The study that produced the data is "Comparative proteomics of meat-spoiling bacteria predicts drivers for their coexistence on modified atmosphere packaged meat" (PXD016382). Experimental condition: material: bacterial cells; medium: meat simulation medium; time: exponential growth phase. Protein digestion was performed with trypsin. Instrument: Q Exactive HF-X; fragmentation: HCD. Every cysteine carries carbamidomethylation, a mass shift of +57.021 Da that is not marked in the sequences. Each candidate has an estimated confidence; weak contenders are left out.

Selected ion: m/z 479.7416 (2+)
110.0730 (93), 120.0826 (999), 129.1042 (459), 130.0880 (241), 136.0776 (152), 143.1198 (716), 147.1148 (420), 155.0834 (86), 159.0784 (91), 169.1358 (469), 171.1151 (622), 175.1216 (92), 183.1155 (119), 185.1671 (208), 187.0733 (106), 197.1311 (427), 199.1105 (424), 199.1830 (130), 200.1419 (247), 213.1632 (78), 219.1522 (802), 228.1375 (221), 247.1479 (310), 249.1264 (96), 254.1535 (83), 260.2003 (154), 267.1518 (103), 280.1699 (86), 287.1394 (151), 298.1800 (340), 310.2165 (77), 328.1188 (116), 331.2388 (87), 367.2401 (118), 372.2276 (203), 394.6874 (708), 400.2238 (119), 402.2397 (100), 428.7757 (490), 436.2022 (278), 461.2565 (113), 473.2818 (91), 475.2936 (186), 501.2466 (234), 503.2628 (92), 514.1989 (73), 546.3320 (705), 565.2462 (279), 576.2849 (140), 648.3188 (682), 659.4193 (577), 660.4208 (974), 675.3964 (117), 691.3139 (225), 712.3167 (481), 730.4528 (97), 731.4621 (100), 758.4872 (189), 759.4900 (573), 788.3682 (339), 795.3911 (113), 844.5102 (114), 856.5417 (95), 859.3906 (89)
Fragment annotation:
| m/z | ion |
|---|---|
| 129.10 | y1-H2O |
| 130.09 | y1-NH3 |
| 143.12 | a2 |
| 147.11 | y1 |
| 171.12 | b2 |
| 328.12 | internal PDD |
| 394.69 | y6^2 |
| 461.26 | y3 |
| 514.20 | internal PDDW |
| 576.28 | y4 |
| 691.31 | y5 |
| 788.37 | y6 |
Ranked matches: {"GIPDDWQK": "confident"}
PTMs: none; Formula: C43H63N11O14; Mass error: +13.6 ppm; Cleavages seen: 5 of 7; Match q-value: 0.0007; Taxon: Carnobacterium divergens; Order not shown by the fragments: G1-I2, W6-Q7